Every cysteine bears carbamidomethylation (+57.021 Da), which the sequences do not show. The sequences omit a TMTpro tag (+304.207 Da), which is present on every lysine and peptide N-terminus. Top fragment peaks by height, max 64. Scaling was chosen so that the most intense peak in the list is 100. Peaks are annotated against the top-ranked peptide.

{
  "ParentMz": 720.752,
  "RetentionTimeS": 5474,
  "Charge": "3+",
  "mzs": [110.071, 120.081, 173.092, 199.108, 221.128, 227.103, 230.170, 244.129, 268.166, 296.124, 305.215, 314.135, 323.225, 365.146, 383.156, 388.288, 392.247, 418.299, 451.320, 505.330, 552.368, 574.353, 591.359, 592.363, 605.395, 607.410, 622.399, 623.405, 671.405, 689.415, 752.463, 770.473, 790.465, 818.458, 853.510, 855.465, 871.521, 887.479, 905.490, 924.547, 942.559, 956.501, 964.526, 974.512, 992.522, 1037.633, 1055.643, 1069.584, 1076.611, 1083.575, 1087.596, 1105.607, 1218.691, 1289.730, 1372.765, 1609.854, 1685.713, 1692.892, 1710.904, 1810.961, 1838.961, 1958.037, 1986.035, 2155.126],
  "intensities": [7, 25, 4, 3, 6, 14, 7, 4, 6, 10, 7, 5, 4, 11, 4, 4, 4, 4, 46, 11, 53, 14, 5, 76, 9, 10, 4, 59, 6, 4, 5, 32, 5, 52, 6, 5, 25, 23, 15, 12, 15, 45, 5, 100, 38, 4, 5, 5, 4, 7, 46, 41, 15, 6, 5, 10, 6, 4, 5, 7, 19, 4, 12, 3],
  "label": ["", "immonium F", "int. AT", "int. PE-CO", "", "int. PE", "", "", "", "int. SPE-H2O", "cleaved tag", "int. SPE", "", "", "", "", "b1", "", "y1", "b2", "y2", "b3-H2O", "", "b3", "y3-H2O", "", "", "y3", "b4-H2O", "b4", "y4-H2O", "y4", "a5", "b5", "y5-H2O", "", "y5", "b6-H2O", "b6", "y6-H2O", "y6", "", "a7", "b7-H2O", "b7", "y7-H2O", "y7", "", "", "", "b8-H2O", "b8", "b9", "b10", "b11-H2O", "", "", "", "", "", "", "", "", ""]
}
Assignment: SLSPESSLLATFATK
Match probability: 0.99
Other possibilities: nothing close
Modified residues: only the fixed ones
Molecular formula: C85[13C]14H164N18[15N]4O30
Monoisotopic mass: 2159.2335 Da
Explained intensity: 79%
Bond coverage: 14 of 14
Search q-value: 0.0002
Measured neutral mass: 2159.234 Da

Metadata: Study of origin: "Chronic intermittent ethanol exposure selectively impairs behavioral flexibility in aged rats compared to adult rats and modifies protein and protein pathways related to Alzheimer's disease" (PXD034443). The sample was obtained from Rattus norvegicus. Sample conditions: material: hippocampus; time: young adult (8 weeks old at start); tmt mix: ethanol gavage and water gavage rats; fraction: 14. Digestion was done with trypsin. Spectra from Q Exactive HF.